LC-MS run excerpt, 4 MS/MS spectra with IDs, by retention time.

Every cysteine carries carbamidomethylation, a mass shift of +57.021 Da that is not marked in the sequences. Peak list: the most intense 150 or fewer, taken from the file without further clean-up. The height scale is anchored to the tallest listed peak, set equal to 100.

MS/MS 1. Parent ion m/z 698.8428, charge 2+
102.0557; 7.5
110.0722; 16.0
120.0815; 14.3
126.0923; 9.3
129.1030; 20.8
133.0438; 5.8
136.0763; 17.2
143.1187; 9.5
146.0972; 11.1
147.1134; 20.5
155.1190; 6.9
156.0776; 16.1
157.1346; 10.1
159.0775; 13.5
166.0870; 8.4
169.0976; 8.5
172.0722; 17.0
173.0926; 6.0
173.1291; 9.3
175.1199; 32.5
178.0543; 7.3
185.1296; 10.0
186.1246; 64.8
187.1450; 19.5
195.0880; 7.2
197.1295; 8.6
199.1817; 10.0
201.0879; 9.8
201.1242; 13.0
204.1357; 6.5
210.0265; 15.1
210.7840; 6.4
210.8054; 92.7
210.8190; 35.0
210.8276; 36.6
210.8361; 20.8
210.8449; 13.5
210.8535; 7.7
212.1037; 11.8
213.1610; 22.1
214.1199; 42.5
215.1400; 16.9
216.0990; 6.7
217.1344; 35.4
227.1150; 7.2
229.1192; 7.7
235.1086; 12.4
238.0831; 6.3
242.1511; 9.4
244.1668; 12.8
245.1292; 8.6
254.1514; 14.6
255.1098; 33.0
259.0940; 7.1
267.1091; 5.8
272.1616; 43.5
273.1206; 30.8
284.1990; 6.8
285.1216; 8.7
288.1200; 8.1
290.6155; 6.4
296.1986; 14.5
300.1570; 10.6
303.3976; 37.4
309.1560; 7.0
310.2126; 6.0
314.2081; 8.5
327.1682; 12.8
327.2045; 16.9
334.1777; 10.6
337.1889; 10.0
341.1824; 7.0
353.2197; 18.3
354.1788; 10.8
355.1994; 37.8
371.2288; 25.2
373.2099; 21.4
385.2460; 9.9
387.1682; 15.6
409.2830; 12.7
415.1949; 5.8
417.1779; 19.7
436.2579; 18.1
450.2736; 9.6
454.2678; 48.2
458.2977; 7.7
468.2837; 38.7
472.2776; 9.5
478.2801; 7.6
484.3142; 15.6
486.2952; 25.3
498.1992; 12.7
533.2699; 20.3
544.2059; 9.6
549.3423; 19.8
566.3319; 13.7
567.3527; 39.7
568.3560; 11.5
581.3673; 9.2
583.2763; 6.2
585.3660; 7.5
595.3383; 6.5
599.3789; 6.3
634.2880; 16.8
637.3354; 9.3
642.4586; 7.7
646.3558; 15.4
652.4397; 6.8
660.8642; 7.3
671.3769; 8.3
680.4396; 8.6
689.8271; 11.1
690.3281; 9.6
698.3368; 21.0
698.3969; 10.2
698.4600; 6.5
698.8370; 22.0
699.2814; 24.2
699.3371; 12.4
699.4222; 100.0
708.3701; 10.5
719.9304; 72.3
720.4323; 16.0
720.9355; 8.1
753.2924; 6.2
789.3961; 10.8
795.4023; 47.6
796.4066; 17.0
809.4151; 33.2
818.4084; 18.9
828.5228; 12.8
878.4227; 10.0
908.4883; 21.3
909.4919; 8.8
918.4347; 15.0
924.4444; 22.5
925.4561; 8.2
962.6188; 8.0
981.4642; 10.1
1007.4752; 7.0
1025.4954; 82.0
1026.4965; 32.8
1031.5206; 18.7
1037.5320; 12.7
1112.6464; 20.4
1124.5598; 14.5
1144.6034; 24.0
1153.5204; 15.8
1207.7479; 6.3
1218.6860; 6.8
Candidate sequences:
#1 GNTVTDYLTQER (0.99)
Identified fragments: 175.1199 y1 | 533.2699 y4 | 646.3558 y5 | 809.4151 y6 | 924.4444 y7 | 1025.4954 y8 | 1124.5598 y9 | 172.0722 b2 | 273.1206 b3 | 415.1949 y3-NH3 | 1007.4752 y8-H2O | 255.1098 b3-H2O | 354.1788 b4-H2O | 698.8370 p++ | 102.0557 imm(E) | 136.0763 imm(Y) | 699.3371 p++ M+1 | 925.4561 y7 M+1 | 1026.4965 y8 M+1

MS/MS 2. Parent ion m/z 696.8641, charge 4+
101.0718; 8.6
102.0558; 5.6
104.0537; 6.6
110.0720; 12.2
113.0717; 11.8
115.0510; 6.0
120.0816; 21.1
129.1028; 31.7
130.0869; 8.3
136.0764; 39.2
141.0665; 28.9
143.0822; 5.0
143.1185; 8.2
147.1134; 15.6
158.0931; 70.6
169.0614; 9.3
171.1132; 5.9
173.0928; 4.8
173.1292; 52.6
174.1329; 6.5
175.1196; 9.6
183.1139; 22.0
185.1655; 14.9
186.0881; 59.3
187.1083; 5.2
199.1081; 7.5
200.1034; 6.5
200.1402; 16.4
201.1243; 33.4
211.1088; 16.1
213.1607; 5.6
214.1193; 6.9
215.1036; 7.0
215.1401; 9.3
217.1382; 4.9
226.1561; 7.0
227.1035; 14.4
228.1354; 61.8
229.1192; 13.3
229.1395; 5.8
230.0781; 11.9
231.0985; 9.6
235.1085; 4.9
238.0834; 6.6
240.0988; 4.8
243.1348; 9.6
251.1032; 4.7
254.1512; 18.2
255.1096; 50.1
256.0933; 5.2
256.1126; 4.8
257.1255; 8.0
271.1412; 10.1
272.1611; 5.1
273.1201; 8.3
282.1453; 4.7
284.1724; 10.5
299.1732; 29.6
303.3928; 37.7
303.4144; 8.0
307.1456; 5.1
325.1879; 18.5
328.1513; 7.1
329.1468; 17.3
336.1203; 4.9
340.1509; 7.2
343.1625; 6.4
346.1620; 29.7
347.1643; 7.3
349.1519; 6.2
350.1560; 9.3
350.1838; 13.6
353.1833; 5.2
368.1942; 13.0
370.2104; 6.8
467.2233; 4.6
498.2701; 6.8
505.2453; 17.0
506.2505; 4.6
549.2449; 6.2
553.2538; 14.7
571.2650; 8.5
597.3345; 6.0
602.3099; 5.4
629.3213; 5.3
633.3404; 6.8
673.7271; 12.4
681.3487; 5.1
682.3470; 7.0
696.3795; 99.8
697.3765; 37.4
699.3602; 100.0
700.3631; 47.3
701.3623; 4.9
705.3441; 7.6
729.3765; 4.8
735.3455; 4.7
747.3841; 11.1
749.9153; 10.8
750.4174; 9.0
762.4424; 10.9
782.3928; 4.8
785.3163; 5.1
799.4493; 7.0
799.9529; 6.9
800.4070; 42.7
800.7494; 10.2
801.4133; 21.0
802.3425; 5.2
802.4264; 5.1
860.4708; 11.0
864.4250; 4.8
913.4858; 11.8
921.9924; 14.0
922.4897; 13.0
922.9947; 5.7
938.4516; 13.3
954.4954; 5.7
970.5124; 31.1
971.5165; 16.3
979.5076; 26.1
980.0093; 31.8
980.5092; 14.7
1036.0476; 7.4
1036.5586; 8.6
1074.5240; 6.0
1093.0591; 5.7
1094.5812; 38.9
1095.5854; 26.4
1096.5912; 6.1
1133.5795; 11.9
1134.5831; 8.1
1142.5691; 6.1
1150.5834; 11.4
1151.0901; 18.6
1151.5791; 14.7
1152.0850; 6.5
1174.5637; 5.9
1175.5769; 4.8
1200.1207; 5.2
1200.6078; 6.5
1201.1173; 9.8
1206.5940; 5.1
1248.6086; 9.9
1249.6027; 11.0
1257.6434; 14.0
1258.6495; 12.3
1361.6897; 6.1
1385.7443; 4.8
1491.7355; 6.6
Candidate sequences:
#1 NASIVDNLDMNVLKYPHINKPTCK (0.99)
Identified fragments: 147.1134 y1 | 307.1456 y2 | 505.2453 y4 | 633.3404 y5 | 747.3841 y6 | 860.4708 y7 | 1094.5812 y9 | 1257.6434 y10 | 629.3213 y10++ | 1385.7443 y11 | 749.9153 y12++ | 799.4493 y13++ | 921.9924 y15++ | 979.5076 y16++ | 1036.0476 y17++ | 1150.5834 y19++ | 1200.1207 y20++ | 800.4070 y20+++ | 186.0881 b2 | 273.1201 b3 | 129.1028 y1-H2O | 130.0869 y1-NH3 | 729.3765 y6-H2O | 913.4858 y15-NH3++ | 169.0614 b2-NH3 | 255.1096 b3-H2O | 256.0933 b3-NH3 | 368.1942 b4-H2O | 158.0931 a2 | 254.1512 ASI-H2O internal | 272.1611 ASI internal | 329.1468 VDN internal | 343.1625 DNL internal | 104.0537 imm(M) | 110.0720 imm(H) | 136.0764 imm(Y) | 256.1126 b3-H2O M+1 | 506.2505 y4 M+1 | 750.4174 y12++ M+1 | 799.9529 y13++ M+1 | 922.4897 y15++ M+1 | 922.9947 y15++ M+2 | 980.0093 y16++ M+1 | 980.5092 y16++ M+2 | 1095.5854 y9 M+1 | 1096.5912 y9 M+2 | 1151.0901 y19++ M+1 | 1258.6495 y10 M+1
Likely also present: LNAAQVELDYGLTPGNFHK, 3+, precursor 696.36. Ions: 228.1354 b2 | 284.1724 y2 | 299.1732 b3 | 370.2104 b4 | 498.2701 b5 | 597.3345 b6 | 602.3099 y5 | 699.3602 y6 | 954.4954 b9 | 970.5124 y9 | 1133.5795 y10 | 1248.6086 y11 | 1361.6897 y12

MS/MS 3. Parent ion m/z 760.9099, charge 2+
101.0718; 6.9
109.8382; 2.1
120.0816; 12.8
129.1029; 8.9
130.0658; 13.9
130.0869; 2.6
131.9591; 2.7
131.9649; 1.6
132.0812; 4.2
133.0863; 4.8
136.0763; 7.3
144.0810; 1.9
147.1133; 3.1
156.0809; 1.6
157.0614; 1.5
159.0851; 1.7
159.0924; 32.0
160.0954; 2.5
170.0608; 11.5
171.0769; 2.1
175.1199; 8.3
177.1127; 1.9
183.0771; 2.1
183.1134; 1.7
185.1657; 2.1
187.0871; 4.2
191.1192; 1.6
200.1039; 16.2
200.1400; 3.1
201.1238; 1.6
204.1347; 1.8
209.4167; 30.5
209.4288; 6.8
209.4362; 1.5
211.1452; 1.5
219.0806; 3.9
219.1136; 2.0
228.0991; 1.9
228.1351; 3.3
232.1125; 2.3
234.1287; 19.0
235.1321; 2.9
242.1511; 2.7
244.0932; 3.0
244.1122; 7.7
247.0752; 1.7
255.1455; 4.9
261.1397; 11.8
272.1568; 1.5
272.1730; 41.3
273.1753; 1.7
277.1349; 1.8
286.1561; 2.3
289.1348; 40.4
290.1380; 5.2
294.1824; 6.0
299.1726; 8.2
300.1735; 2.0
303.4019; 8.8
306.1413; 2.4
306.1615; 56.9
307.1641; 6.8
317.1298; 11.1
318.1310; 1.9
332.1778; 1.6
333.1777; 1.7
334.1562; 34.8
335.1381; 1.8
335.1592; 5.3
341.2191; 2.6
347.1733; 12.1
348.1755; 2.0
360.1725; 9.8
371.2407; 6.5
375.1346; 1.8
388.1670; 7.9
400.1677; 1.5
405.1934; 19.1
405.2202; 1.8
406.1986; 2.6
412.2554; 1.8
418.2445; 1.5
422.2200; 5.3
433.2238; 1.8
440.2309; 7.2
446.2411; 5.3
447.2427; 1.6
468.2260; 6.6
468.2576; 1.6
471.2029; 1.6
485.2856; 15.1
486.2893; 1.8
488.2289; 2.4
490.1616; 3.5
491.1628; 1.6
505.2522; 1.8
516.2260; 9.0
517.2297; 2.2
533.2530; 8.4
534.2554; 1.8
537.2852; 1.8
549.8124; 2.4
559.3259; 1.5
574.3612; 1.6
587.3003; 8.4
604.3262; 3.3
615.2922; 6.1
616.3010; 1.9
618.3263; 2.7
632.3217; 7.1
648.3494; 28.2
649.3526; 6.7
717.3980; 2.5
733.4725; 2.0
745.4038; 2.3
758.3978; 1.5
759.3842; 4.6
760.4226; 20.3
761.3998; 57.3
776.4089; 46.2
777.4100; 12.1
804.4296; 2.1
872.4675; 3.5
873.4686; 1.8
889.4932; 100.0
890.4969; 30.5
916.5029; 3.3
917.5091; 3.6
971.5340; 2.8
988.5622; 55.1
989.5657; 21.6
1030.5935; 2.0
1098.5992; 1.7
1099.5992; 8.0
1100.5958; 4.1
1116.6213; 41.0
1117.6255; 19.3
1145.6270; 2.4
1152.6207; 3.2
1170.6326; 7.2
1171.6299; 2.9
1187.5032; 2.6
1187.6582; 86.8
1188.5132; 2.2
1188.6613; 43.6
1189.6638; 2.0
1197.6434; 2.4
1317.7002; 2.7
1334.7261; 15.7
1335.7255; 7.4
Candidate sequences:
#1 WFAQVLQYNVPR (0.99)
Identified fragments: 175.1199 y1 | 272.1730 y2 | 371.2407 y3 | 485.2856 y4 | 648.3494 y5 | 776.4089 y6 | 889.4932 y7 | 988.5622 y8 | 1116.6213 y9 | 1187.6582 y10 | 1334.7261 y11 | 334.1562 b2 | 405.1934 b3 | 533.2530 b4 | 632.3217 b5 | 745.4038 b6 | 255.1455 y2-NH3 | 468.2576 y4-NH3 | 872.4675 y7-NH3 | 971.5340 y8-NH3 | 1099.5992 y9-NH3 | 1170.6326 y10-NH3 | 1317.7002 y11-NH3 | 516.2260 b4-NH3 | 615.2922 b5-NH3 | 306.1615 a2 | 604.3262 a5 | 191.1192 FA-CO internal | 200.1039 AQ internal | 200.1400 QV-CO internal | 219.1136 FA internal | 228.1351 QV internal | 242.1511 LQ internal | 299.1726 AQV internal | 341.2191 QVL internal | 347.1733 FAQ internal | 412.2554 AQVL internal | 446.2411 FAQV internal | 101.0718 imm(Q) | 120.0816 imm(F) | 136.0763 imm(Y) | 159.0924 imm(W) | 160.0954 imm(W) M+1 | 273.1753 y2 M+1 | 300.1735 AQV internal M+1 | 307.1641 a2 M+1 | 335.1592 b2 M+1 | 348.1755 FAQ internal M+1 | 406.1986 b3 M+1 | 447.2427 FAQV internal M+1 | 486.2893 y4 M+1 | 517.2297 b4-NH3 M+1 | 534.2554 b4 M+1 | 616.3010 b5-NH3 M+1 | 649.3526 y5 M+1 | 777.4100 y6 M+1 | 873.4686 y7-NH3 M+1 | 890.4969 y7 M+1 | 989.5657 y8 M+1 | 1100.5958 y9-NH3 M+1 | 1117.6255 y9 M+1 | 1171.6299 y10-NH3 M+1 | 1188.6613 y10 M+1 | 1189.6638 y10 M+2 | 1335.7255 y11 M+1

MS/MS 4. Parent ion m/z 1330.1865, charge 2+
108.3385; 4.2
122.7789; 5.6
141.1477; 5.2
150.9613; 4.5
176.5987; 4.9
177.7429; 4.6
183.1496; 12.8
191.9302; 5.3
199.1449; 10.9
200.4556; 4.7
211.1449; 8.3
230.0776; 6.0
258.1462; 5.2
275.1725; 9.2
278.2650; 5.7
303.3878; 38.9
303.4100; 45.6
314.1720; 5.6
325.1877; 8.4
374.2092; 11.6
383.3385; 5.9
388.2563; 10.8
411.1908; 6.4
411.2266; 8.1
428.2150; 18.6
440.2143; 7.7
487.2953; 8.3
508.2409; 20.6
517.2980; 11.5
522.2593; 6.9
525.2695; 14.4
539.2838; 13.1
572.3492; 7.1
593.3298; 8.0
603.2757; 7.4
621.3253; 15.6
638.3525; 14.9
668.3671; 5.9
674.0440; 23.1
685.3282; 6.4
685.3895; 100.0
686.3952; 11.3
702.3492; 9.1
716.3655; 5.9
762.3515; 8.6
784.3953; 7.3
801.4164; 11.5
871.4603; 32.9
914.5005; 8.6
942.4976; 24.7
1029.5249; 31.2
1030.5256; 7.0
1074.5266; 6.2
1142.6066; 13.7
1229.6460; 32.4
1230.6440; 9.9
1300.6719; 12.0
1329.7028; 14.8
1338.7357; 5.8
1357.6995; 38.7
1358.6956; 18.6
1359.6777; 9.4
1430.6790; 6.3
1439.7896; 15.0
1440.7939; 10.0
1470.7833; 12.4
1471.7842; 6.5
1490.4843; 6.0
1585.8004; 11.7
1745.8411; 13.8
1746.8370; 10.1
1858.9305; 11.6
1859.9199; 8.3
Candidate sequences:
#1 VVDNPIYLCDLGASLSAGEPAELQK (0.90)
Identified fragments: 275.1725 y2 | 388.2563 y3 | 517.2980 y4 | 685.3895 y6 | 871.4603 y8 | 942.4976 y9 | 1029.5249 y10 | 1142.6066 y11 | 1229.6460 y12 | 1300.6719 y13 | 1357.6995 y14 | 1470.7833 y15 | 1585.8004 y16 | 1745.8411 y17 | 1858.9305 y18 | 199.1449 b2 | 314.1720 b3 | 428.2150 b4 | 525.2695 b5 | 638.3525 b6 | 801.4164 b7 | 914.5005 b8 | 1074.5266 b9 | 1359.6777 b12 | 258.1462 y2-NH3 | 668.3671 y6-NH3 | 411.1908 b4-NH3 | 508.2409 b5-NH3 | 621.3253 b6-NH3 | 784.3953 b7-NH3 | 183.1496 PI-CO internal | 211.1449 PI internal | 230.0776 DN internal | 325.1877 NPI internal | 374.2092 PIY internal | 411.2266 PAEL internal | 440.2143 DNPI internal | 487.2953 PIYL internal | 539.2838 PAELQ internal | 762.3515 PIYLCD internal | 686.3952 y6 M+1 | 1030.5256 y10 M+1 | 1230.6440 y12 M+1 | 1358.6956 y14 M+1 | 1471.7842 y15 M+1 | 1746.8370 y17 M+1 | 1859.9199 y18 M+1

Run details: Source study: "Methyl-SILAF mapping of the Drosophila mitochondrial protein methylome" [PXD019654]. Taxon: Drosophila melanogaster. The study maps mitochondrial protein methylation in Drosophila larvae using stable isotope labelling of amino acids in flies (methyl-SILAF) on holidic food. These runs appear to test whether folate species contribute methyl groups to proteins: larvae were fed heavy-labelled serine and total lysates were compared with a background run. enzyme=trypsin. Fragmentation method: HCD.